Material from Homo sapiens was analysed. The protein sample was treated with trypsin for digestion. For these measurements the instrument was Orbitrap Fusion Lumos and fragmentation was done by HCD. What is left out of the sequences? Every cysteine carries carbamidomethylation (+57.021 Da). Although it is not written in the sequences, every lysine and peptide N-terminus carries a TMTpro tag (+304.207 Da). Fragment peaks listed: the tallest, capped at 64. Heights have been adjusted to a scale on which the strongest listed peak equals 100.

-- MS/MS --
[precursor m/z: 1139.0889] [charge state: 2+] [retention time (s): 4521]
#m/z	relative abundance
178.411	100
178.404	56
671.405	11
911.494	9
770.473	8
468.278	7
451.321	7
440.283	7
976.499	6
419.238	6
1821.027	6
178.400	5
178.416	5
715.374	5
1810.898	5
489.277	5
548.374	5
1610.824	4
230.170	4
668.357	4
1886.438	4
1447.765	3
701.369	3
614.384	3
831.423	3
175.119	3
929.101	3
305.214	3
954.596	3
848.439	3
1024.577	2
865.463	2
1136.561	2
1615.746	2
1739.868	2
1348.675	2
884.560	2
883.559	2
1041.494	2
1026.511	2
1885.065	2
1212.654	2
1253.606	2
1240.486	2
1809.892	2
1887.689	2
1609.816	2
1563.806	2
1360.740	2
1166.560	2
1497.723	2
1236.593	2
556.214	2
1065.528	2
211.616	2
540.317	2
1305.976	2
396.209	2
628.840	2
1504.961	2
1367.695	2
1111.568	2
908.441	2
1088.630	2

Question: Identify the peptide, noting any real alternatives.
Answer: YAEYSFTSLPVPESNLR
Probability: 0.99

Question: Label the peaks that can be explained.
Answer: 175.12 is y1, 305.21 is tag ion, 440.28 is a1, 468.28 is b1, 489.28 is y4, 668.36 is b3, 715.37 is y6, 831.42 is b4, 911.49 is y8, 1024.58 is y9, 1065.53 is b6, 1166.56 is b7, 1212.65 is y11, 1253.61 is b8, 1348.68 is b9-H2O, 1609.82 is y14, 1809.89 is y16

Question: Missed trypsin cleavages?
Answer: Zero.

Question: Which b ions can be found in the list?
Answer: b1, b3, b4, b6, b7 and b8.

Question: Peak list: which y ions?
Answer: y1, y4, y6, y8, y9, y11, y14 and y16.